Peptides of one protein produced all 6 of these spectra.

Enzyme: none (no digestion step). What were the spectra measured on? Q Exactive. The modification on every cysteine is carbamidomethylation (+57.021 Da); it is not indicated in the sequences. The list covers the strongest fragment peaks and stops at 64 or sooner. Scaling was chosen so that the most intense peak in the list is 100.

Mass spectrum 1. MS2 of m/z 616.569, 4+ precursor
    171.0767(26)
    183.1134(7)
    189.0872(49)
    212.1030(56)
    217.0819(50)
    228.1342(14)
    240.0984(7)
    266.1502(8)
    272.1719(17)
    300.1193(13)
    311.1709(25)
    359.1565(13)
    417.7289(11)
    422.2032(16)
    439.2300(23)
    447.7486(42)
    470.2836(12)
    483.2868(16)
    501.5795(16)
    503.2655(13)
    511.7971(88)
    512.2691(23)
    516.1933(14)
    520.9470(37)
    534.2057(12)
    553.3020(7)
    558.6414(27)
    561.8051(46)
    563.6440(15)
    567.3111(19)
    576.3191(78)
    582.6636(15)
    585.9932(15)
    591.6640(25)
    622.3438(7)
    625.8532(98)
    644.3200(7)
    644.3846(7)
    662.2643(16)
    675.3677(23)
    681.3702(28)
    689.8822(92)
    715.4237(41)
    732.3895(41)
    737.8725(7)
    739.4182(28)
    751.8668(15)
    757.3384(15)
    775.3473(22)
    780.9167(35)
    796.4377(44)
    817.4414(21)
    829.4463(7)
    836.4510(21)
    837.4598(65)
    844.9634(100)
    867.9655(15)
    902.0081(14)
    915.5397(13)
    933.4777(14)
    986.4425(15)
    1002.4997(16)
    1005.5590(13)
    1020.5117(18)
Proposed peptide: SESTEQLPNVQVEGPTPNRPRK
P(correct): 0.99
Peak identities:
- 483.29: y8++
- 511.80: y9++
- 576.32: y10++
- 625.85: y11++
- 689.88: y12++
- 739.42: y13++
- 796.44: y14++
- 844.96: y15++
- 563.64: y15+++
- 217.08: b2+
- 534.21: b5+
- 662.26: b6+
- 775.35: b7+
- 986.44: b9+
- 1005.56: y9-NH3+
- 567.31: y10-H2O++
- 681.37: y12-NH3++
- 836.45: y15-NH3++
- 516.19: b5-H2O+
- 757.34: b7-H2O+
- 189.09: a2+
- 212.10: internal PN
- 228.13: internal VQ
- 311.17: internal PNV
- 359.16: internal TEQ
- 439.23: internal PNVQ

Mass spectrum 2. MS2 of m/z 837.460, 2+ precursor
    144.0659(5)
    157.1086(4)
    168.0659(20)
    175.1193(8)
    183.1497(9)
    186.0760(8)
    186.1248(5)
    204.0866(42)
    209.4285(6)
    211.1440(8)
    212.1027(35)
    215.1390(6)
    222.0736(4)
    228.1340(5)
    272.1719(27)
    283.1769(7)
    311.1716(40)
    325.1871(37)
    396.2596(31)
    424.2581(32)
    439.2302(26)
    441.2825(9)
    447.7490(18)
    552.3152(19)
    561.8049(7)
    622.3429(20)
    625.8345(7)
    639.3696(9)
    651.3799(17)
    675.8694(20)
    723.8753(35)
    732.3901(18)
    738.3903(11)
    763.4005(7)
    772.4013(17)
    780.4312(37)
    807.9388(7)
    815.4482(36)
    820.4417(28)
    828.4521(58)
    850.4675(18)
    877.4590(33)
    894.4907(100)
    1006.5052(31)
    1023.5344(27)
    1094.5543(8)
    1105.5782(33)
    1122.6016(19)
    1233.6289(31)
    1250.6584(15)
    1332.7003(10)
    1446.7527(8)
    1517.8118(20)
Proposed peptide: LPNVQVEGPTPNRPR
P(correct): 0.99
Peak identities:
- 175.12: y1+
- 272.17: y2+
- 639.37: y5+
- 894.49: y8+
- 447.75: y8++
- 1023.53: y9+
- 1122.60: y10+
- 561.80: y10++
- 1250.66: y11+
- 625.83: y11++
- 732.39: y13++
- 211.14: b2+
- 325.19: b3+
- 424.26: b4+
- 552.32: b5+
- 651.38: b6+
- 780.43: b7+
- 157.11: y1-H2O+
- 622.34: y5-NH3+
- 820.44: y7-NH3+
- 877.46: y8-NH3+
- 1006.51: y9-NH3+
- 1105.58: y10-NH3+
- 1233.63: y11-NH3+
- 1332.70: y12-NH3+
- 1446.75: y13-NH3+
- 723.88: y13-NH3++
- 772.40: y14-NH3++
- 763.40: b7-NH3+
- 183.15: a2+
- 396.26: a4+
- 828.45: precursor-H2O++
- 212.10: internal PN
- 228.13: internal VQ
- 311.17: internal PNV
- 439.23: internal PNVQ

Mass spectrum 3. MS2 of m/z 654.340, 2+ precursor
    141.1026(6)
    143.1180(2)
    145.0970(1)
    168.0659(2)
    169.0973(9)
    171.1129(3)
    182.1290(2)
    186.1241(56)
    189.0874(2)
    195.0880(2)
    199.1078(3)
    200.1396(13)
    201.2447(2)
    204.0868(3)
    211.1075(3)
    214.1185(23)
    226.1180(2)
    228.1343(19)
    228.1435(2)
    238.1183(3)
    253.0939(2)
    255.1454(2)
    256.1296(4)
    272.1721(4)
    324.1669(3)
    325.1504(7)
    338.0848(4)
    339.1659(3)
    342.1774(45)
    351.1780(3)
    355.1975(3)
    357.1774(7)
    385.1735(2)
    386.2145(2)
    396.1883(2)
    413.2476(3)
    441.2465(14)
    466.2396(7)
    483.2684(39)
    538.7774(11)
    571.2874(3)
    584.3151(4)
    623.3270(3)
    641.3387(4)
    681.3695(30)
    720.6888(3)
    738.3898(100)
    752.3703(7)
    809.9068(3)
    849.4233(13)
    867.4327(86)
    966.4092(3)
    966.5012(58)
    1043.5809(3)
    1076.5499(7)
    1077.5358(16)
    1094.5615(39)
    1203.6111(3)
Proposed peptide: NVQVEGPTPNRP
P(correct): 0.99
Peak identities:
- 272.17: y2+
- 386.21: y3+
- 483.27: y4+
- 584.32: y5+
- 681.37: y6+
- 738.39: y7+
- 867.43: y8+
- 966.50: y9+
- 1094.56: y10+
- 214.12: b2+
- 342.18: b3+
- 441.25: b4+
- 255.15: y2-NH3+
- 466.24: y4-NH3+
- 849.42: y8-H2O+
- 1076.55: y10-H2O+
- 1077.54: y10-NH3+
- 538.78: y10-H2O++
- 324.17: b3-H2O+
- 325.15: b3-NH3+
- 186.12: a2+
- 413.25: a4+
- 171.11: internal PT-CO
- 199.11: internal PT
- 200.14: internal VQ-CO
- 228.13: internal VQ
- 238.12: internal GPT-H2O
- 256.13: internal GPT
- 339.17: internal QVE-H2O
- 357.18: internal QVE
- 385.17: internal EGPT

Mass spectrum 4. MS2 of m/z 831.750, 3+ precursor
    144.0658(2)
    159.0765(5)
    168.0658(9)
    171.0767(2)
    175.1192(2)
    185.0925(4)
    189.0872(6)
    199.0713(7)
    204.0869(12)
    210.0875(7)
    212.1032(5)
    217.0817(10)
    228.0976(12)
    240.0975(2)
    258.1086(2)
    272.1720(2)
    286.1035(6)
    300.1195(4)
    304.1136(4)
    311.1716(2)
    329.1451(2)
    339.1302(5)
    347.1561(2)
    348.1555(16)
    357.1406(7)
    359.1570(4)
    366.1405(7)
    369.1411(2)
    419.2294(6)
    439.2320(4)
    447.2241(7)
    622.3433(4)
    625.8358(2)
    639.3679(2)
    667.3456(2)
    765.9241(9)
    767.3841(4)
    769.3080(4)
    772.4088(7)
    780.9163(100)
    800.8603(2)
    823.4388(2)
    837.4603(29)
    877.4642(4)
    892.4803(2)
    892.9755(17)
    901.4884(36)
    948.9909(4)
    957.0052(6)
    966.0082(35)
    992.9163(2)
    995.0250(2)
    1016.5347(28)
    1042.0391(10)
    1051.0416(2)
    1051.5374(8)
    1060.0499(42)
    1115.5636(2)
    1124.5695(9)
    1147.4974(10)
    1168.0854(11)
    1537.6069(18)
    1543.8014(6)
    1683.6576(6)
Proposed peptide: ASSESTEQLPNVQVEGPTPNRPR
P(correct): 0.99
Peak identities:
- 175.12: y1+
- 272.17: y2+
- 639.37: y5+
- 625.84: y11++
- 780.92: y14++
- 901.49: y16++
- 966.01: y17++
- 1016.53: y18++
- 1060.05: y19++
- 1124.57: y20++
- 1168.09: y21++
- 159.08: b2+
- 622.34: y5-NH3+
- 877.46: y8-NH3+
- 439.23: y8-NH3++
- 1543.80: y14-NH3+
- 772.41: y14-NH3++
- 892.48: y16-H2O++
- 892.98: y16-NH3++
- 957.01: y17-H2O++
- 1051.04: y19-H2O++
- 1051.54: y19-NH3++
- 1115.56: y20-H2O++
- 228.10: b3-H2O+
- 357.14: b4-H2O+
- 171.08: internal ST-H2O
- 189.09: internal ST
- 199.07: internal SE-H2O
- 212.10: internal PN
- 217.08: internal SE
- 240.10: internal EQ-H2O
- 258.11: internal EQ
- 286.10: internal SSE-H2O
- 304.11: internal SSE
- 311.17: internal PNV
- 359.16: internal TEQ
- 667.35: internal PNVQVE

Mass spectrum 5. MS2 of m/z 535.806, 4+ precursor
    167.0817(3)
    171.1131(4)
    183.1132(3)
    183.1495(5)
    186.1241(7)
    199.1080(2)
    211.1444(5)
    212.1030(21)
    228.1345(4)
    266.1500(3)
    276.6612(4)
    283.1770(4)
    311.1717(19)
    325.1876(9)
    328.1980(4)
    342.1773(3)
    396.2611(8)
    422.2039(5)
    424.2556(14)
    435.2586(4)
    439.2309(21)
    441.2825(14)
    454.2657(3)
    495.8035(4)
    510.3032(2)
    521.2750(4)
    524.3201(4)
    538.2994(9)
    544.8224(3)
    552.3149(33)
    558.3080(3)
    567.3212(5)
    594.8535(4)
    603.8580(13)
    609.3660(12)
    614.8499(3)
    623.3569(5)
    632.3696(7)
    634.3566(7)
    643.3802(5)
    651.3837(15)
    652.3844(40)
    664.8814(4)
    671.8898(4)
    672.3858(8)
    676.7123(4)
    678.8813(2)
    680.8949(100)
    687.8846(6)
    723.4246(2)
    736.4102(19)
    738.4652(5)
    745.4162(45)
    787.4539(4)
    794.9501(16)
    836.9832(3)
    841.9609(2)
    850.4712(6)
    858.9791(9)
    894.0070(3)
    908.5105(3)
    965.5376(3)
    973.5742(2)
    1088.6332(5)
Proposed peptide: LPNVQVEGPTPNRPRKQLP
P(correct): 0.99
Peak identities:
- 738.47: y6+
- 603.86: y10++
- 652.38: y11++
- 435.26: y11+++
- 680.89: y12++
- 454.27: y12+++
- 745.42: y13++
- 794.95: y14++
- 858.98: y15++
- 908.51: y16++
- 965.54: y17++
- 211.14: b2+
- 325.19: b3+
- 424.26: b4+
- 552.31: b5+
- 651.38: b6+
- 1088.63: y9-NH3+
- 544.82: y9-NH3++
- 594.85: y10-H2O++
- 643.38: y11-H2O++
- 671.89: y12-H2O++
- 672.39: y12-NH3++
- 736.41: y13-H2O++
- 850.47: y15-NH3++
- 634.36: b6-NH3+
- 183.15: a2+
- 396.26: a4+
- 524.32: a5+
- 171.11: internal PT-CO
- 199.11: internal PT
- 212.10: internal PN
- 228.13: internal VQ
- 311.17: internal PNV
- 342.18: internal NVQ
- 439.23: internal PNVQ
- 538.30: internal PNVQV

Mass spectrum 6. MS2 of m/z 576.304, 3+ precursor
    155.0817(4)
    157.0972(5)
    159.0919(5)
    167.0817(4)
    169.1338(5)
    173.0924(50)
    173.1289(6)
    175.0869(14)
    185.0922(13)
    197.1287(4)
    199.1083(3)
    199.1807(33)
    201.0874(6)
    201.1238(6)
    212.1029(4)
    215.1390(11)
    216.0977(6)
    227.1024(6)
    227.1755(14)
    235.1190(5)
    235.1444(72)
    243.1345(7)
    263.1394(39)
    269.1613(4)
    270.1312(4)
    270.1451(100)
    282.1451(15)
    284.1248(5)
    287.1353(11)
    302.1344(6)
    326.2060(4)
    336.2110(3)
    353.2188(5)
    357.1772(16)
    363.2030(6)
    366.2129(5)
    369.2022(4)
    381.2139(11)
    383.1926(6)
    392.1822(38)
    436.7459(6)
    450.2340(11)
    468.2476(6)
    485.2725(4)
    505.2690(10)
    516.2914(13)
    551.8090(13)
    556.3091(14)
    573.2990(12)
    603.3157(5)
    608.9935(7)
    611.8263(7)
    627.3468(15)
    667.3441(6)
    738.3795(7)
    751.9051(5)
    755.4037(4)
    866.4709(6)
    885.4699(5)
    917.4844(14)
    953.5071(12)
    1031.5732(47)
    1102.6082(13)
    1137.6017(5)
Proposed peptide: YVELPPSVSQAAKSPPG
P(correct): 0.99
Peak identities:
- 173.09: y2+
- 270.15: y3+
- 357.18: y4+
- 485.27: y5+
- 556.31: y6+
- 627.35: y7+
- 755.40: y8+
- 611.83: y13++
- 263.14: b2+
- 392.18: b3+
- 505.27: b4+
- 885.47: b8+
- 155.08: y2-H2O+
- 468.25: y5-NH3+
- 738.38: y8-NH3+
- 369.20: y8-H2O++
- 603.32: y13-NH3++
- 235.14: a2+
- 157.10: internal PS-CO
- 167.08: internal PS-H2O
- 185.09: internal PS
- 215.14: internal EL-CO
- 216.10: internal SQ
- 243.13: internal EL
- 282.15: internal PPS
- 287.14: internal SQA
- 381.21: internal PPSV

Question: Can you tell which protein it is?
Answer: Cytokine receptor common subunit beta (Csf2rb, P26955, Mus musculus).

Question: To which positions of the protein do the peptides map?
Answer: ASSESTEQLPNVQVEGPTPNRPR (561-583), SESTEQLPNVQVEGPTPNRPRK (563-584), LPNVQVEGPTPNRPR (569-583), LPNVQVEGPTPNRPRKQLP (569-587), NVQVEGPTPNRP (571-582), YVELPPSVSQAAKSPPG (765-781).

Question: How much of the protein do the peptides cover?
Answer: Residues covered: 44; residues in the protein: 896; coverage: 5%.